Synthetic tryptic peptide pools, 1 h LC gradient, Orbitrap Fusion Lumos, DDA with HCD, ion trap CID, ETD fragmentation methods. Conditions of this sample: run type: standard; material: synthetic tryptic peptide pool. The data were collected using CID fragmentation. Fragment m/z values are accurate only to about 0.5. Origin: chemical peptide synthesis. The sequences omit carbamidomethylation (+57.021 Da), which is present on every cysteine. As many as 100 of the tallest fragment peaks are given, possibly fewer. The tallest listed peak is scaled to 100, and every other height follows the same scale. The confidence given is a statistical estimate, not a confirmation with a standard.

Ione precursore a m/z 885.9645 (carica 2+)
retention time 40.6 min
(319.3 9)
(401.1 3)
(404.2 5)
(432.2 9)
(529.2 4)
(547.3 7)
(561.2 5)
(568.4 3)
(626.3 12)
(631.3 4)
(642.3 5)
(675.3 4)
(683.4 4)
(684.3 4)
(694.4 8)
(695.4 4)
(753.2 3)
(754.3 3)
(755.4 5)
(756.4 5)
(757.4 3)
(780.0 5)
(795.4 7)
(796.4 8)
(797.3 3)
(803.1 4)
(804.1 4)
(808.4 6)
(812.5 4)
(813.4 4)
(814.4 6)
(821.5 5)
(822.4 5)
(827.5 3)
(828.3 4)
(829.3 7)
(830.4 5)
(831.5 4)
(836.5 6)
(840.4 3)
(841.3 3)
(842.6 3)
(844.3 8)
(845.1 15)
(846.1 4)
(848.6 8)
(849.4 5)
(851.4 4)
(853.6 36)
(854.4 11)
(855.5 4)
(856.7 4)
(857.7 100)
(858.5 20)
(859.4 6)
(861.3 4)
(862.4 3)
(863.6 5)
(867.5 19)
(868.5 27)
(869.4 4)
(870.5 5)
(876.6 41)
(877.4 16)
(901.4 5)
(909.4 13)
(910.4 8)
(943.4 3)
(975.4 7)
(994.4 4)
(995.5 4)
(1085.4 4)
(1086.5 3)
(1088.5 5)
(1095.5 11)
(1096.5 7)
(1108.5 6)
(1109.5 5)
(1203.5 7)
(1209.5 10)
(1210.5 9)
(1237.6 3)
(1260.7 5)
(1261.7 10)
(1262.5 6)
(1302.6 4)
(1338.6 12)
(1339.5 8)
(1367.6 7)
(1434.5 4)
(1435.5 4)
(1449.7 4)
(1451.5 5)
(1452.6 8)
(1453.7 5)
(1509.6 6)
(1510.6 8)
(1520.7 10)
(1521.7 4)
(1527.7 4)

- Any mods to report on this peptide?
  Nope.

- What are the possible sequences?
  HLAFVDLGNSTVICPK
Conf.: 0.99

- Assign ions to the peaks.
  y3+ +CPK 404.2, y9+ 975.4, y10+ +L 1088.5, y11+ +D 1203.5, y12+ +V 1302.6, y13+ +F 1449.7, y14+ +A 1520.7, b5+ 568.4, b6+ +D 683.4, b7+ +L 796.4, b8+ +G 853.6, b13+ 1367.6, b14+ +C 1527.7, y8-NH3+ 901.4, b12-NH3+ 1237.6, b14-NH3+ 1510.6, prec-H2O++ 876.6, b7+ isotope 797.3, b8+ isotope 854.4, y14+ isotope 1521.7

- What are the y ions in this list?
  y3, y9, y10, y11, y12, y13 and y14.

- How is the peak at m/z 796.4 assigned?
  The ion b7+ accounts for m/z 796.4: the first 7 residues (HLAFVDL), charge 1+.

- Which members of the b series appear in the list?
  b5, b6, b7, b8, b13 and b14.